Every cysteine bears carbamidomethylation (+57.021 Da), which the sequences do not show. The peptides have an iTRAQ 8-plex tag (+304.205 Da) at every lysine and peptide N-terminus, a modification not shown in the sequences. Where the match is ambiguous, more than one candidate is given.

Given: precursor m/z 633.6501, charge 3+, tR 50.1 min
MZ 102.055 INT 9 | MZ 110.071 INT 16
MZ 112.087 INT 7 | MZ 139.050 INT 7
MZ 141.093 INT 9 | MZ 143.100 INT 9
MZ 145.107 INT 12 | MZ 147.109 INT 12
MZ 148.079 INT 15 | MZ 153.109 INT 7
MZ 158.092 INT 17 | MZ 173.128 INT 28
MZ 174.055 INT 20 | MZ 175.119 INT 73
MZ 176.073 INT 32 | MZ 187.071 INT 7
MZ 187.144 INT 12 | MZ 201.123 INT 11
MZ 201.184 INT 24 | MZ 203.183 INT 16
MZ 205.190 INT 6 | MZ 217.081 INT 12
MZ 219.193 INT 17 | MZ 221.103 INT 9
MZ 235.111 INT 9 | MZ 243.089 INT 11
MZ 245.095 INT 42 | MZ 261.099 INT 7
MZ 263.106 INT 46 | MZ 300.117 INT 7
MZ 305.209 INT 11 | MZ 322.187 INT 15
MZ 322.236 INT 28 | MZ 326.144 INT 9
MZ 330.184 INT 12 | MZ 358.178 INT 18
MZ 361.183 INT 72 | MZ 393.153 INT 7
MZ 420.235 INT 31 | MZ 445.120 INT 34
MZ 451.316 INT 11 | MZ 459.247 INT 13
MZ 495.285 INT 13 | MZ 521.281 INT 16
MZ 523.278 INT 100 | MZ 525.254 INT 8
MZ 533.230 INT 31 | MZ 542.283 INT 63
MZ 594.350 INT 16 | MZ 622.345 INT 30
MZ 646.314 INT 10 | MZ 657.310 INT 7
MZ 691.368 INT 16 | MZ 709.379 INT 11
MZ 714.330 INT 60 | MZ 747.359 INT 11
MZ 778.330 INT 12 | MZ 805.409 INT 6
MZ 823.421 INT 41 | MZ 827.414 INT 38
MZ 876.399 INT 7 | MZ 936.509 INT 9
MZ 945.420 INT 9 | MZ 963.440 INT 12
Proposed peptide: W[+31.9898]VSNISETLGDGER
Conf.: probable
Formula: C73[13C]7H127N22[15N]O30; Backbone bonds with an ion: 11 of 13; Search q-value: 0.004; Observed mass: 1897.928 Da
Interpreted peaks: {"immonium E": 102.055, "immonium R-NH3": 112.087, "y1-NH3": 158.092, "y1": 175.119, "intact tag": 305.209, "y3": 361.183, "a1": 495.285, "b1": 523.278, "y5": 533.230, "a2": 594.350, "b2": 622.345, "y6": 646.314, "b3-H2O": 691.368, "b3": 709.379, "y7": 747.359, "b4-H2O": 805.409, "b4": 823.421, "y8": 876.399, "b5": 936.509, "y9-H2O": 945.420, "y9": 963.440}

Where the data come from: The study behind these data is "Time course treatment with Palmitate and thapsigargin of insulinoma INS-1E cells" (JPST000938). Organism(s): Rattus rattus. Sample conditions: material: INS-1E insulinoma cells; strain: INS-1E. The protease used was trypsin. The instrument was LTQ Orbitrap Velos, and the fragmentation method was HCD.